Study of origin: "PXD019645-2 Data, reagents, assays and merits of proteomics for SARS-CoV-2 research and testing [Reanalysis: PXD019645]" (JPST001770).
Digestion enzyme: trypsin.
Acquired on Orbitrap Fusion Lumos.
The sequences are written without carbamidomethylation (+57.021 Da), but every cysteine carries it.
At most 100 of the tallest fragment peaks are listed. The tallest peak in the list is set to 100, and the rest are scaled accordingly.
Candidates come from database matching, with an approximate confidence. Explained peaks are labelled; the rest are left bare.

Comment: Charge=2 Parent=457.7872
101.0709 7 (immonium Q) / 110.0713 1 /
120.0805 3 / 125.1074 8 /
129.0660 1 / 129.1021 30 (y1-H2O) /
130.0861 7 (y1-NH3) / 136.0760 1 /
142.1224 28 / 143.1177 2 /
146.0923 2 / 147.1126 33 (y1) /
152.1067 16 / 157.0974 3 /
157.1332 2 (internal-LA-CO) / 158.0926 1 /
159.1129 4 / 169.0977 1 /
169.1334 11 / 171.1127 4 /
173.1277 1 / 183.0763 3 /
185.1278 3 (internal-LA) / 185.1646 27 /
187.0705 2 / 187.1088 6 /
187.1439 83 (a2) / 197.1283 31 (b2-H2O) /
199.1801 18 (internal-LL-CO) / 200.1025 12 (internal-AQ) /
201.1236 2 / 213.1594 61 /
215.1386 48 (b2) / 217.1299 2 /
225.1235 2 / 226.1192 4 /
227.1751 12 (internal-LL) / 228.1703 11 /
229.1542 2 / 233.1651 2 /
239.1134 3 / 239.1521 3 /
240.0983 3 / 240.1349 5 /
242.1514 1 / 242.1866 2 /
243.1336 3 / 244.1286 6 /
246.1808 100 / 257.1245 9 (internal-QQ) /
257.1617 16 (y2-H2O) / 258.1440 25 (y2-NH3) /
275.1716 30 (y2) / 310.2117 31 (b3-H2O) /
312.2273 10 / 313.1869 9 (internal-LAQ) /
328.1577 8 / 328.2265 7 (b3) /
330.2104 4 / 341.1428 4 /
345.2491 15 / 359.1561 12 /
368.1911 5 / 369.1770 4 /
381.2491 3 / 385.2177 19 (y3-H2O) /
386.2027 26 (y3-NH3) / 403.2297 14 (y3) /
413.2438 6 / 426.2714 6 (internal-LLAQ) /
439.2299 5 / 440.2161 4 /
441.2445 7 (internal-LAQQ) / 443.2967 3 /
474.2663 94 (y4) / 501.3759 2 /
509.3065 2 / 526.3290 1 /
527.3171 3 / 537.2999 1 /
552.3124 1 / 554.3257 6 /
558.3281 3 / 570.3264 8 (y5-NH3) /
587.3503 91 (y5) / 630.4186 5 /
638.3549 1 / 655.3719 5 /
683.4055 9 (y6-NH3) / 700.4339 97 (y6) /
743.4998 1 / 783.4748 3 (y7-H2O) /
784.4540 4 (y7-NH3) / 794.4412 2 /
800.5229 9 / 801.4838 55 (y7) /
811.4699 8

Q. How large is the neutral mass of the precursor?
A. That works out to 913.560 Da: (m/z − 1.00728) × 2.

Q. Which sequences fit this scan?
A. LTLLAQQK (confidence 99%)